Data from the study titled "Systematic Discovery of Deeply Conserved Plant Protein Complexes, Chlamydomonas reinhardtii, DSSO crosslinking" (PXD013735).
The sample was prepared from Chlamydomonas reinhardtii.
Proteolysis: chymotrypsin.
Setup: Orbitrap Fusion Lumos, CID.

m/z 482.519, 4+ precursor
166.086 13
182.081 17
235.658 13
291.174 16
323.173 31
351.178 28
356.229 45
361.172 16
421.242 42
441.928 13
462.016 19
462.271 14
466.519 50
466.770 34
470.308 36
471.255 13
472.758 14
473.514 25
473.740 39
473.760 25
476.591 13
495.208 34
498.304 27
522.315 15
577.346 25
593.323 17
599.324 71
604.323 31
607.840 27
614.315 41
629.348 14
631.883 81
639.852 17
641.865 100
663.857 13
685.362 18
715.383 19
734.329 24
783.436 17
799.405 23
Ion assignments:
  641.865 y(11)^2+
  599.324 b(15)^3+
  466.519 precursor-64^4+
  356.229 y(6)^2+
  470.308 a(4)
  466.770 precursor-64^4+ iso1
  323.173 b(5)^2+
  498.304 b(4)
  577.346 y(10)^2+
  715.383 y(12)^2+
  291.174 y(5)-17^2+
Putative IDs: {"VREIM[Oxidation]ETNARLRPNVL": "90%"}
Mods: oxidation on M5; Cleavages seen: 5 of 15; Protein: Coatomer subunit beta (CHLRE_04g217921v5, A0A2K3DTG4); Location: 421-436; Protein's organism: Chlamydomonas reinhardtii; Measured neutral mass: 1926.047 Da